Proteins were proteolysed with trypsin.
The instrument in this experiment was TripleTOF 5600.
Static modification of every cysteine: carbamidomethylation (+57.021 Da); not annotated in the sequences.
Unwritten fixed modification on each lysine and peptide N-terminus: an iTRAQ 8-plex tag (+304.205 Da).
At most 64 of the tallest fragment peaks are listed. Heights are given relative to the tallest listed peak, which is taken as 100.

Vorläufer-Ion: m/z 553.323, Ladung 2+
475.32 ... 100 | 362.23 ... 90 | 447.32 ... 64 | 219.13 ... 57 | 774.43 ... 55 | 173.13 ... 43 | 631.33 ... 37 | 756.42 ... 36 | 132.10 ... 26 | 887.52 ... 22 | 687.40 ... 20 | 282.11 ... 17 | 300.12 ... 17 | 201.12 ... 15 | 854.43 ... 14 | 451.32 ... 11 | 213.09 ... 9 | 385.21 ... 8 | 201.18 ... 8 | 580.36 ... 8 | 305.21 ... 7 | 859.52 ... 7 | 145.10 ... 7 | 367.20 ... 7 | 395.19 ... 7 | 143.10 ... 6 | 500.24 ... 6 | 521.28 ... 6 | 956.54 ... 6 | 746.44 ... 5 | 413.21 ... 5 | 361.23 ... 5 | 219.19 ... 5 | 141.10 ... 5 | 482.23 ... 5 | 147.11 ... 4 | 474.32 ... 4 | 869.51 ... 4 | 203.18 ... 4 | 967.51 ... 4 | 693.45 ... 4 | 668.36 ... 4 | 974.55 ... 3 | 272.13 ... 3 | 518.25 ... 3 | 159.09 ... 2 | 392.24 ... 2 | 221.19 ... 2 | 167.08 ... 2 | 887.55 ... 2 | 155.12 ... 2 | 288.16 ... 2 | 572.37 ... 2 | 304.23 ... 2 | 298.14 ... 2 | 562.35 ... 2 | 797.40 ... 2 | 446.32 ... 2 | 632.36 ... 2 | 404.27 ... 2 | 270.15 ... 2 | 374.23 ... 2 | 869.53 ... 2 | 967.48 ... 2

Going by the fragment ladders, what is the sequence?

The neutral mass calculated from the precursor m/z 553.323 and charge 2+ is 1104.631 Da.

The y ions, taken from the C-terminus, build up from water plus a proton (19.018):
y1 132.10: +113.08 = L/I
y2 219.13: +87.03 = S
y? 631.33: +412.20 = residues left unassigned
Gap between the last y ion and the whole peptide (MH+): 474.31 = a gap (could be A + V, or G + L/I, after taking off the terminal +304.21, in either order)

b series read N-terminus first; origin at a proton (1.007):
b1 362.23: +361.22 = G with the terminal +304.21
b2 475.32: +113.09 = L/I
b3 572.37: +97.05 = P
b4 687.40: +115.03 = possibly D
b5 774.43: +87.03 = S
b6 887.52: +113.09 = L/I
b7 974.55: +87.03 = S
From the final b ion to the whole peptide (MH+ minus water): 113.08 = L/I

Putting the steps together: GLP<gap 115.03>SLSL. This is not a full sequence. L = Leu or Ile.

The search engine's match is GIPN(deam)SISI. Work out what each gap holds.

115.03: N(deam), 115.027 by calculation
The peptide's calculated mass is 1104.633 Da.

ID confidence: confident
Explained peaks: 132.10: y1, 219.13: y2, 631.33: y6, 362.23: b1, 475.32: b2, 572.37: b3, 687.40: b4, 774.43: b5, 887.52: b6, 974.55: b7, 201.12: y2-18, 756.42: b5-18, 869.51: b6-18, 956.54: b7-18, 447.32: a2, 746.44: a5, 859.52: a6, 213.09: int(PN(deam)), 270.15: int(SIS-18), 282.11: int(PN(deam)S-18), 288.16: int(SIS), 300.12: int(PN(deam)S), 413.21: int(IPN(deam)S), 500.24: int(PN(deam)SIS), 305.21: intact tag